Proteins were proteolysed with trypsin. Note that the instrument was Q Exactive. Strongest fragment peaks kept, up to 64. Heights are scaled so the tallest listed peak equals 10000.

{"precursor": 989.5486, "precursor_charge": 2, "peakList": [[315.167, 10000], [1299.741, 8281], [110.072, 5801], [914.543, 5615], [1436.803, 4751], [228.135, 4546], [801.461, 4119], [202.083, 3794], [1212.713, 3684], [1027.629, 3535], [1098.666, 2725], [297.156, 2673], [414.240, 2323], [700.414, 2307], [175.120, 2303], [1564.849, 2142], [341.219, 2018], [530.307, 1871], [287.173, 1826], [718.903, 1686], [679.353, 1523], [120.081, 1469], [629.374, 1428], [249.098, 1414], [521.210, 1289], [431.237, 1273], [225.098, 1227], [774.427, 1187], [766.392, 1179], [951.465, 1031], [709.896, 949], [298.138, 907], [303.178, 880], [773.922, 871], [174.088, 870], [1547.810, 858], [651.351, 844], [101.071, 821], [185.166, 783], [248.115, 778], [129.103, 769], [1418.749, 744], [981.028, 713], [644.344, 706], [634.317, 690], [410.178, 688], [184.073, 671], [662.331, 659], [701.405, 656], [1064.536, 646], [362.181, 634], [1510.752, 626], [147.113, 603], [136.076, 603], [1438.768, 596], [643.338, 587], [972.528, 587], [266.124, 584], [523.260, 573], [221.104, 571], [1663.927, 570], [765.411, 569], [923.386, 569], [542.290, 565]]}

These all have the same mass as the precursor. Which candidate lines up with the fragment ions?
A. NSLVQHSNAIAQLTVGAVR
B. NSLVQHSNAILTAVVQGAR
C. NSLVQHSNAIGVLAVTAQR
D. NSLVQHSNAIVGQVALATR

Option B, NSLVQHSNAILTAVVQGAR. Totals of matched b and y ions: 18 for A, 24 for B, 19 for C and 18 for D.

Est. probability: 0.99
Annotated peaks: y1 +R (175.120), y3 +GA (303.178), y4 +Q (431.237), y5 +V (530.307), y6 +V (629.374), y7 +A (700.414), y8 +T (801.461), y9 +L (914.543), y10 +I (1027.629), y11 +A (1098.666), y12 +N (1212.713), y13 +S (1299.741), y14 +H (1436.803), y14++ (718.903), y15 +Q (1564.849), y16 +V (1663.927), b2 +NS (202.083), b3 +L (315.167), b4 +V (414.240), b5 +Q (542.290), b6 +H (679.353), b7 +S (766.392), b9 +NA (951.465), b15++ (774.427), y14-H2O++ (709.896), y15-H2O++ (773.922), b2-H2O (184.073), b3-H2O (297.156), b3-NH3 (298.138), b6-NH3 (662.331), a2 (174.088), a3 (287.173), prec-NH3++ (981.028), internal-HS (225.098), internal-VQ (228.135), internal-QH (266.124), internal-LVQ (341.219), internal-HSNA (410.178), imm(Q) (101.071), imm(H) (110.072)